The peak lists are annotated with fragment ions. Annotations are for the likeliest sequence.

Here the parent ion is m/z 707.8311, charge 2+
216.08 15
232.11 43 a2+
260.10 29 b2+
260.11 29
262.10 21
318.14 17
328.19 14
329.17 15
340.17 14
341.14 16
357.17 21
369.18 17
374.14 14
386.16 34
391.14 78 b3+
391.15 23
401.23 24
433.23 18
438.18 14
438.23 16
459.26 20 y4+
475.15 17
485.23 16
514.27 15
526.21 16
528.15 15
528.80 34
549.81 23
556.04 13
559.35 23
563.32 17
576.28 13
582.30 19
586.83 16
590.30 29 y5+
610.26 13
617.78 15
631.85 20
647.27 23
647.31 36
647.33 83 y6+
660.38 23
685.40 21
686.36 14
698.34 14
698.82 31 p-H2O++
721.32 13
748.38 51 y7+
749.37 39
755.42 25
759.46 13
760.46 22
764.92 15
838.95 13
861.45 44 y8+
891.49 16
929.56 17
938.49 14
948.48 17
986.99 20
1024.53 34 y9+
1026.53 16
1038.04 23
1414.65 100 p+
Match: C[+57.0215]VMYLTGMGNIR
ID confidence: confident
Modifications: carbamidomethylation on C1; Molecular formula: C59H99N17O17S3; Calculated mass: 1413.6567 Da; Precursor error: -6.4 ppm; Bonds covered: 7 of 11

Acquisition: enzyme=trypsin.